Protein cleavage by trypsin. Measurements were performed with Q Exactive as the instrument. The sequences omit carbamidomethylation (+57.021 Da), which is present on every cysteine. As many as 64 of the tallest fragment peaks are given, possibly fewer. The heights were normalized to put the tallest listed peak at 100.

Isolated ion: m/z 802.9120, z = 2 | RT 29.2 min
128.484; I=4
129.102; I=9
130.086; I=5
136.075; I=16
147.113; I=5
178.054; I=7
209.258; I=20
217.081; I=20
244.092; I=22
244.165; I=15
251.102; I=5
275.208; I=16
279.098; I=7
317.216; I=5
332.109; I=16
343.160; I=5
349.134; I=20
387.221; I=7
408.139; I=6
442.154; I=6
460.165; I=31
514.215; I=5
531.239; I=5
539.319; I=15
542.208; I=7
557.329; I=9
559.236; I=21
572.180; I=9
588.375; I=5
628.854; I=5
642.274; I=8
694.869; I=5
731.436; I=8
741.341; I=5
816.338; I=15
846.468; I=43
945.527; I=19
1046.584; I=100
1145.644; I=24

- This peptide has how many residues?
  15 residues long.

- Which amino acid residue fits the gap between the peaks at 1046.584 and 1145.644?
  That is a gap of 99.060, so it matches valine (V) (residue mass 99.068).

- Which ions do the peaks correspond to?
  129.102 (y1-H2O); 130.086 (y1-NH3); 147.113 (y1); 217.081 (b2); 244.092 (int. DQ); 275.208 (y2); 332.109 (b3); 343.160 (int. DQV); 442.154 (b4-H2O); 460.165 (b4); 531.239 (a5); 542.208 (b5-NH3); 559.236 (b5); 628.854 (y12-NH3²⁺); 642.274 (b6-H2O); 694.869 (y13²⁺); 731.436 (y7); 741.341 (b7-H2O); 846.468 (y8); 945.527 (y9); 1046.584 (y10); 1145.644 (y11)

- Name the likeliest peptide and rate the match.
  TDDQVTVDSANAIKK
How sure: 99%